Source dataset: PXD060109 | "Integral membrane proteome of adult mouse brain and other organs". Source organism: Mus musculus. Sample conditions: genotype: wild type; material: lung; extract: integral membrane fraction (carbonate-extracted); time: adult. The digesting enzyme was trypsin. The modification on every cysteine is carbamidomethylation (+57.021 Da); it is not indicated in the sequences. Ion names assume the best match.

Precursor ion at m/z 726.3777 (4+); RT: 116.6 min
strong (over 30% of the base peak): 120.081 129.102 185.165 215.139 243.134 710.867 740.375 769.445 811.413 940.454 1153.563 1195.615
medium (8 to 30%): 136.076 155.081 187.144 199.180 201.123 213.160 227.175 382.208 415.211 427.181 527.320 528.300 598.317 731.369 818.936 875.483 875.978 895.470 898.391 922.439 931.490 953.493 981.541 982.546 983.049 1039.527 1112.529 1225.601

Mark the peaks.
y1-H2O: 129.102
int(PG): 155.081
int(IS): 201.123
a2: 215.139
b2: 243.134
int(PGIN): 382.208
y3: 415.211
int(PDVD): 427.181
y4: 528.300
b11²⁺: 598.317
y13²⁺: 710.867
y6: 740.375
b7: 769.445
y7: 811.413
b16²⁺: 818.936
b17²⁺: 875.483
b17²⁺ M+1: 875.978
y8-H2O: 922.439
y8: 940.454
b9: 981.541
b9 M+1: 982.546
y9: 1039.527
y10: 1153.563
b11: 1195.615

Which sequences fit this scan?
LEGEIKVPDVDISSPGINVEAPDIHMK (confidence 0.99)